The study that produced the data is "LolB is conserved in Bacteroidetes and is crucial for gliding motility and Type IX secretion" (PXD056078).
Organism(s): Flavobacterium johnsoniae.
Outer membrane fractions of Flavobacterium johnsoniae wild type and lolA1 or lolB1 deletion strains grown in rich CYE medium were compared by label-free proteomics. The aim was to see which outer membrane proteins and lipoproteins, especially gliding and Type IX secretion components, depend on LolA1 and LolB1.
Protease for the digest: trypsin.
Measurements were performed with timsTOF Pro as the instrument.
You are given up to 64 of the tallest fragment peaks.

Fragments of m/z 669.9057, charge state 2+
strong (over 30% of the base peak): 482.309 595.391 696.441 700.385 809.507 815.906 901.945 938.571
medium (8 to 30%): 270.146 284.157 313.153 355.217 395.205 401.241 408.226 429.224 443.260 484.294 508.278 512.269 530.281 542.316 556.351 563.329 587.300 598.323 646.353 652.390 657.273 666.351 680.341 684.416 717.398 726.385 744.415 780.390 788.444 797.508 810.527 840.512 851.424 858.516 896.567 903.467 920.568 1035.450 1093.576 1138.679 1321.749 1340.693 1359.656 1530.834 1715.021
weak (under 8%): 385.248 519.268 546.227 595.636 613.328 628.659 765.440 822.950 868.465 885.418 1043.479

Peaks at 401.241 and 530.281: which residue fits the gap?
Observed difference: 129.040. Matching residue: glutamate (E). Residue mass: 129.043.

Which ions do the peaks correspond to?
y4 482.31; y5 +L 595.39; y6 +T 696.44; y8 +EI 938.57; y10 +TV 1138.68; b4 401.24; b5 +E 530.28; b7 +IT 744.42; y8-H2O 920.57; b3-H2O 284.16; b5-H2O 512.27

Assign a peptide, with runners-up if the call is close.
1. LSTVEITLPPLR	0.99